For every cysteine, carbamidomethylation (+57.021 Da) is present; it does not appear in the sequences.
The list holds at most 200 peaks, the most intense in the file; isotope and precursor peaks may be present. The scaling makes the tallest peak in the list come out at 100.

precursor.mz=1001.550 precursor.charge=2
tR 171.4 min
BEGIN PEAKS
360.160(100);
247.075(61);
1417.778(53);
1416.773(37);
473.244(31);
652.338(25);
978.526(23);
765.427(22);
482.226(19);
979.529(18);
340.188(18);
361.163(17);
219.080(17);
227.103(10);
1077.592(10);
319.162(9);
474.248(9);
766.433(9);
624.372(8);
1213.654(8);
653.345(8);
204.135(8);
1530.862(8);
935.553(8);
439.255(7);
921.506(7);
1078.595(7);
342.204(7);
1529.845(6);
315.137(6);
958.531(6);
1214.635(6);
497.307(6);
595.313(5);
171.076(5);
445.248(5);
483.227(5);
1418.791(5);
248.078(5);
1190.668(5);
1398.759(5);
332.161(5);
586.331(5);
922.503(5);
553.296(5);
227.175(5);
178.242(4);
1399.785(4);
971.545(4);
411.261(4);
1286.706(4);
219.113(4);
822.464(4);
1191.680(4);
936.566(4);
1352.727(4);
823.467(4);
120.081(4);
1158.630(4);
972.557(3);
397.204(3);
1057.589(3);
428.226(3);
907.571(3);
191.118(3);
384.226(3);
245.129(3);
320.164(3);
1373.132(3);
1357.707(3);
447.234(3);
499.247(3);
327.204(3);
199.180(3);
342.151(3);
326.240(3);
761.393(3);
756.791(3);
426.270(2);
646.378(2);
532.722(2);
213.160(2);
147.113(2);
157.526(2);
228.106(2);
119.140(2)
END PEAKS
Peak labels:
  147.113 y1 +K
  204.135 y2 +G
  319.162 y3 +N[Deamidated]
  482.226 y4 +Y
  595.313 y5 +I
  652.338 y6 +G
  921.506 y9 +GVI
  978.526 y10 +G
  1077.592 y11 +V
  1190.668 y12 +L
  1416.773 y14 +PE
  1529.845 y15 +L
  247.075 b2 +DM
  360.160 b3 +I
  473.244 b4 +I
  586.331 b5 +L
  1398.759 y14-H2O
  342.151 b3-H2O
  219.080 a2
  332.161 a3
  445.248 a4
  199.180 internal II-CO
  213.160 internal LV
  227.103 internal PE
  227.175 internal II
  327.204 internal LVGG
  340.188 internal LPE
  342.204 internal ELV
  439.255 internal PELV
  553.296 internal PELVGG
  228.106 internal PE isotope
  248.078 b2 isotope
  320.164 y3 isotope
  361.163 b3 isotope
  474.248 b4 isotope
  483.227 y4 isotope
  653.345 y6 isotope
  922.503 y9 isotope
  979.529 y10 isotope
  1078.595 y11 isotope
  1191.680 y12 isotope
  1417.778 y14 isotope
  1418.791 y14 2nd isotope
Top hit: DMIILPELVGGVIGIYN[Deamidated]GK, 99%
Elemental formula: C92H152N20O27S | Bond coverage: 14 of 18 | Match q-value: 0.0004

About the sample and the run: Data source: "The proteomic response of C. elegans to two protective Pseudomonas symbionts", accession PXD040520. Sample source (organism): Caenorhabditis elegans. The study asks how two protective Pseudomonas isolates from the natural C. elegans microbiota change the host proteome. Wild-type worms were raised on peptone-free medium plates with lawns of P. lurida MYb11, P. fluorescens MYb115 or the control E. coli OP50, and were harvested as young adults, with four biological replicates per diet. enzyme=trypsin. Instrument and fragmentation method: Orbitrap Fusion Lumos, HCD.